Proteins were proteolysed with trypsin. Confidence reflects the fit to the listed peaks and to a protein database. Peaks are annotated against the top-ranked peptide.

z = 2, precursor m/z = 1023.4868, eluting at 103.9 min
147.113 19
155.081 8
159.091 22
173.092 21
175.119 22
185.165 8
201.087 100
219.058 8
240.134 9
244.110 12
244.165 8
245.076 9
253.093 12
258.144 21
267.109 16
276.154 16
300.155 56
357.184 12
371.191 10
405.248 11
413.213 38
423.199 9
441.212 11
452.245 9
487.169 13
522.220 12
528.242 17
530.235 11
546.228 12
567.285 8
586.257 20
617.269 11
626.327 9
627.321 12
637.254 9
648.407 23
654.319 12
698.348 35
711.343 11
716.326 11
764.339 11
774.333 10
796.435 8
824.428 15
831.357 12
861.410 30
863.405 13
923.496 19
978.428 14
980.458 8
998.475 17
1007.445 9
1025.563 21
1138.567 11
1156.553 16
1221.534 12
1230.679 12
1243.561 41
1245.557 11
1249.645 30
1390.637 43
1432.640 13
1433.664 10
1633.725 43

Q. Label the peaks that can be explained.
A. 147.113 y(1), 159.091 imm W, 173.092 a(2), 201.087 b(2), 244.110 internal GW, 253.093 internal DH, 258.144 y(2)-H2O, 267.109 internal HE, 276.154 y(2), 300.155 b(3), 413.213 y(3), 423.199 internal AVDH, 452.245 b(5)-H2O, 528.242 y(4), 698.348 y(6), 861.410 y(7), 980.458 y(8)-H2O, 998.475 y(8), 1243.561 y(11), 1390.637 y(12), 1633.725 y(14)

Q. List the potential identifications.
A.
* AEVLGWFSGTHYAVDHEK 99%

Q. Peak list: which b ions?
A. b2 and b3.